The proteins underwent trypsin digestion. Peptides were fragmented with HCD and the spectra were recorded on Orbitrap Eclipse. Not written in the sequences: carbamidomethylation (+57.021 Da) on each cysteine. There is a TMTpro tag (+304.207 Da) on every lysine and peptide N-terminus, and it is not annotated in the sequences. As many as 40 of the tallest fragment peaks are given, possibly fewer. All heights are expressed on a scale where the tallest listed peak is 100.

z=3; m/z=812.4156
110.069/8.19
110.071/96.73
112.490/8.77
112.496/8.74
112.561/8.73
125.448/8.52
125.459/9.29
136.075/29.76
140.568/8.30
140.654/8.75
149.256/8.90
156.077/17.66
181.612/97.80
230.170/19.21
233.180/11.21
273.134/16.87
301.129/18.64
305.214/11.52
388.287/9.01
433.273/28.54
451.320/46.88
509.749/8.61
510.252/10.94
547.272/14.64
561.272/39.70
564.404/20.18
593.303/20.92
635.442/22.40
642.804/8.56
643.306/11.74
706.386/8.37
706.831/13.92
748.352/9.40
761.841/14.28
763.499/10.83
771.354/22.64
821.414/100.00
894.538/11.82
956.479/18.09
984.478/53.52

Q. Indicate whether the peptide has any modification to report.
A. No, none to report.

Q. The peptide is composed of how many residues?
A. The peptide is 14 residues long.

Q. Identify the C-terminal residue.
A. Lysine, written K.

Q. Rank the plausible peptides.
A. QCLDYHYQEMQALK
ID confidence: 0.99
Alternative assignments: nothing close

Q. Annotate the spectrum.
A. 821.414 is b4, 110.071 is imm(H), 984.478 is b5, 451.320 is y1, 561.272 is b6++, 136.075 is imm(Y), 433.273 is b1, 771.354 is b9++, 635.442 is y3, 593.303 is b2, 564.404 is y2, 301.129 is int YH, 956.479 is a5, 273.134 is int YH-CO, 706.831 is b8++, 894.538 is y5, 643.306 is b7++ isotope, 305.214 is cleaved tag, 763.499 is y4, 642.804 is b7++, 706.386 is b3

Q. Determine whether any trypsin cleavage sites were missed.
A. It has none.